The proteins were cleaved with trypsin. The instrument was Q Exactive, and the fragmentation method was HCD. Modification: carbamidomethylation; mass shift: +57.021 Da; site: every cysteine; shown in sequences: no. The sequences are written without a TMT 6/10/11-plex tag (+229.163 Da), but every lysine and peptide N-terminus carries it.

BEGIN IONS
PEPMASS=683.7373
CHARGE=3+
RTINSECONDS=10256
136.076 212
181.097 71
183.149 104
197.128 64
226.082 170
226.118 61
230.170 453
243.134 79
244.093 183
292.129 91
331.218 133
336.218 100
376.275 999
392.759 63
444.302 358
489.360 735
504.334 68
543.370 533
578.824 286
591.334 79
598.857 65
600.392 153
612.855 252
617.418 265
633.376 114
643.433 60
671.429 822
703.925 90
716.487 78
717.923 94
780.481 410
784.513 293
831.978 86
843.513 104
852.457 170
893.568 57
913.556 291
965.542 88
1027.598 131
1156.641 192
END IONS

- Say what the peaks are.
  376.275 is y1, 489.360 is y2, 617.418 is y3, 780.481 is y4, 893.568 is y5, 331.218 is b1, 444.302 is b2, 543.370 is b3, 671.429 is b4, 784.513 is b5, 913.556 is b6, 1027.598 is b7, 1156.641 is b8, 600.392 is y3-NH3, 643.433 is a4, 226.082 is int. EN-H2O, 243.134 is int. LE, 244.093 is int. EN, 292.129 is int. YQ, 136.076 is imm Y, 230.170 is intact tag

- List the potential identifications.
  1. TIVQLENEIYQIK (near certain)

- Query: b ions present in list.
  b1, b2, b3, b4, b5, b6, b7 and b8.

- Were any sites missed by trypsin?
  No, none.

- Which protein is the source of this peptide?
  Pre-mRNA-splicing factor SPF27 (BCAS2, O75934), residues 198 to 210.